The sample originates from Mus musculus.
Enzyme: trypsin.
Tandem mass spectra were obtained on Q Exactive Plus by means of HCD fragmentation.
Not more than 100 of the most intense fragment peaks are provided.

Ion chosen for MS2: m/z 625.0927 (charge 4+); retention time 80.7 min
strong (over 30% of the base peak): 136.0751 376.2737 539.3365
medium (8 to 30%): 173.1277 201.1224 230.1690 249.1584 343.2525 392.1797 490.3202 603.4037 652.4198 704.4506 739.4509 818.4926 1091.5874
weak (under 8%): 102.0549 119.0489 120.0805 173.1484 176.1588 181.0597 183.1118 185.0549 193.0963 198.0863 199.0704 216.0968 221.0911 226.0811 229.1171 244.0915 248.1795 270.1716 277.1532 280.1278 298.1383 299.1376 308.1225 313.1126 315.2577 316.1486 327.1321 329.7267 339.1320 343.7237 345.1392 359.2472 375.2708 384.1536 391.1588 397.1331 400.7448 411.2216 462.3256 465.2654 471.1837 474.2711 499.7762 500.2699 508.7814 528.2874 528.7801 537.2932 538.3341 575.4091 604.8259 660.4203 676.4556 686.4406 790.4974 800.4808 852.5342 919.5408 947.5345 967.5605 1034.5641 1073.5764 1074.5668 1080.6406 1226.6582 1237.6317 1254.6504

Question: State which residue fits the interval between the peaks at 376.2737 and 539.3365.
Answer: The spacing comes out at 163.0628. That corresponds to tyrosine (Y), residue mass 163.0633.

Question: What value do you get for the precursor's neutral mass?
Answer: 2496.342 Da, calculated as (m/z − 1.00728) × 4.

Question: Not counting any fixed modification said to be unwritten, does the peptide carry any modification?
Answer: Yes. What should be reported: a TMT 6/10/11-plex tag on the N-terminus and a TMT 6/10/11-plex tag on K17.

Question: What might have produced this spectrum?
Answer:
1) (tmt)-LFLTNESGYYLDISLYK(tmt), 99%

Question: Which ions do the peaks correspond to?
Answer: imm E = 102.0549 | imm F = 120.0805 | imm Y = 136.0751 | internal IS-CO = 173.1277 | internal IS-H2O = 183.1118 | internal GY-CO = 193.0963 | internal TN-H2O = 198.0863 | internal IS = 201.1224 | internal TN = 216.0968 | internal GY = 221.0911 | internal NE-H2O = 226.0811 | internal LD = 229.1171 | tag ion = 230.1690 | internal NE = 244.0915 | internal YL-CO = 249.1584 | y2++ = 270.1716 | internal YL = 277.1532 | internal DIS-H2O = 298.1383 | internal YY-CO = 299.1376 | internal SGY = 308.1225 | a1 = 315.2577 | internal DIS = 316.1486 | internal YY = 327.1321 | b1 = 343.2525 | internal TNE = 345.1392 | y1-NH3 = 359.2472 | y1 = 376.2737 | internal GYY = 384.1536 | internal YLD = 392.1797 | a2 = 462.3256 | internal SGYY = 471.1837 | b2 = 490.3202 | y2 = 539.3365 | a3 = 575.4091 | b3 = 603.4037 | y3 = 652.4198 | a4 = 676.4556 | b4-H2O = 686.4406 | b4 = 704.4506 | y4 = 739.4509 | a5 = 790.4974 | b5-H2O = 800.4808 | b5 = 818.4926 | y5 = 852.5342 | a6 = 919.5408 | b6 = 947.5345 | y6 = 967.5605 | b7 = 1034.5641 | b8-H2O = 1073.5764 | b8-NH3 = 1074.5668 | y7 = 1080.6406 | b8 = 1091.5874 | a9 = 1226.6582 | b9-NH3 = 1237.6317 | b9 = 1254.6504

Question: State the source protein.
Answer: Acetyl-CoA carboxylase 1 (Acaca, Q5SWU9), residues 1529 to 1545.

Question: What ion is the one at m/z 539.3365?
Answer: It is y2 at m/z 539.3365: the last 2 residues (YK), charge 1+.